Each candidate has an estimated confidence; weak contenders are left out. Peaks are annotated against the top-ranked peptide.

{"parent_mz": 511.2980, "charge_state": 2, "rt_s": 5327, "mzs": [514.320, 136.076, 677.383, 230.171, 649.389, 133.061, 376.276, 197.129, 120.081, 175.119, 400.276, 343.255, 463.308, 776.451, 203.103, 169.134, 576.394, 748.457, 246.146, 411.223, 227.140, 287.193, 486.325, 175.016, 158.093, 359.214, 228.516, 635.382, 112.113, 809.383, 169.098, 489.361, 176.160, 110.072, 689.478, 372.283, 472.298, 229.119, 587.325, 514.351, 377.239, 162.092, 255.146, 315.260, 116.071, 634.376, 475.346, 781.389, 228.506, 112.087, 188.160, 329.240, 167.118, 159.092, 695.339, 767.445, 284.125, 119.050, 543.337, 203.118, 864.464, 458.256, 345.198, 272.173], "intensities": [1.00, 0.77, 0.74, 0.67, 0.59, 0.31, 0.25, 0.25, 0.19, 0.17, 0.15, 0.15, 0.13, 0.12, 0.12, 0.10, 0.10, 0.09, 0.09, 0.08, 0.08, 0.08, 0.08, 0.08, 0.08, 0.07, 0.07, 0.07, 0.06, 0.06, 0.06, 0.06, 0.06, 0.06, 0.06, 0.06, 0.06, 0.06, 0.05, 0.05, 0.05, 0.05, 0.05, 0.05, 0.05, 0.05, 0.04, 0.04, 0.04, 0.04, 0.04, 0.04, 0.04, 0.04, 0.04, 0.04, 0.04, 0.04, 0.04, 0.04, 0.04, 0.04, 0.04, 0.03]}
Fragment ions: 133.061 -> y1; 246.146 -> y2; 287.193 -> b1; 400.276 -> b2; 514.320 -> b3; 677.383 -> b4; 776.451 -> b5; 229.119 -> y2-NH3; 372.283 -> a2; 486.325 -> a3; 649.389 -> a4; 748.457 -> a5; 136.076 -> imm Y; 230.171 -> intact tag
Putative peptide: (tmt)-GINYVIN, 95%
PTMs: a TMT 6/10/11-plex tag on the N-terminus | Chemical formula: C44[13C]4H77N10[15N]O13 | Share of listed intensity explained: 57% | Bonds covered: 6 of 6 | Protein: ATP-dependent RNA helicase DBP2 (DBP2, P24783) | Residues: 428-434 | Protein's organism: Saccharomyces cerevisiae | Neutral mass: 1020.581 Da | Peptide ends: one end was not made by the enzyme | Residues whose order the peaks leave open: none

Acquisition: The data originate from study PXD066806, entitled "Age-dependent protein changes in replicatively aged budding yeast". This sample is of Saccharomyces cerevisiae origin. Sample conditions: strain: BY4743 (diploid); material: isolated nuclei. Proteolysis was carried out with trypsin. For these measurements the instrument was Q Exactive.